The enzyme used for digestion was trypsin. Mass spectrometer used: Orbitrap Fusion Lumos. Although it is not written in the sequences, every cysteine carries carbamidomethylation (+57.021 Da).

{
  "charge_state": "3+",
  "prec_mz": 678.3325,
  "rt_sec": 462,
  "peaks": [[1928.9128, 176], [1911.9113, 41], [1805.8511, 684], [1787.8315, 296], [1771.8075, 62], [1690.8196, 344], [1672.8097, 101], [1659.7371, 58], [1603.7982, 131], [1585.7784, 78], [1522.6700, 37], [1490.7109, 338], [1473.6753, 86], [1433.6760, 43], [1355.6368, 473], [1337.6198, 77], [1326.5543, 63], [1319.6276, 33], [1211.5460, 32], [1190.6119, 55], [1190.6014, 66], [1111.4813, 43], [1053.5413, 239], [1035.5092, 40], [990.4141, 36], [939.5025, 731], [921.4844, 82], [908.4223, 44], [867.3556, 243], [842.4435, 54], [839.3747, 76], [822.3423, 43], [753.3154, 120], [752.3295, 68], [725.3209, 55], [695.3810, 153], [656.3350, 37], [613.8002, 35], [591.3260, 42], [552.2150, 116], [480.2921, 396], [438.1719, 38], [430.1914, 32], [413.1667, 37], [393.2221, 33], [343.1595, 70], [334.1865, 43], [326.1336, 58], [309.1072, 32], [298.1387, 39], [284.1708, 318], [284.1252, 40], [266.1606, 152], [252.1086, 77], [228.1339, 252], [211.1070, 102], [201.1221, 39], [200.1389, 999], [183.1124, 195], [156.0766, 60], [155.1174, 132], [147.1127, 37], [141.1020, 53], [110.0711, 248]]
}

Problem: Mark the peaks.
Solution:
- 147.11: y1
- 284.17: y2
- 480.29: y4
- 695.38: y6
- 842.44: y7
- 939.50: y8
- 1053.54: y9
- 1190.60: y10
- 1319.63: y11
- 1433.68: y12
- 1490.71: y13
- 1603.80: y14
- 1690.82: y15
- 1805.85: y16
- 228.13: b2
- 343.16: b3
- 430.19: b4
- 266.16: y2-H2O
- 591.33: y5-NH3
- 921.48: y8-H2O
- 1473.68: y13-NH3
- 1585.78: y14-H2O
- 1672.81: y15-H2O
- 1787.83: y16-H2O
- 211.11: b2-NH3
- 326.13: b3-NH3
- 413.17: b4-NH3
- 200.14: a2
- 183.11: int(SL-H2O)
- 201.12: int(SL)
- 252.11: int(HN)
- 334.19: int(PVH)
- 438.17: int(GNEH)
- 656.34: int(PFSQPV)
- 110.07: H immonium

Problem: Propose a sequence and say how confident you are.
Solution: NLDSLGNEHNPFSQPVHK
Confidence: firm
Close rivals: n/a

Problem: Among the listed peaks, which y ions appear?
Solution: y1, y2, y4, y6, y7, y8, y9, y10, y11, y12, y13, y14, y15 and y16.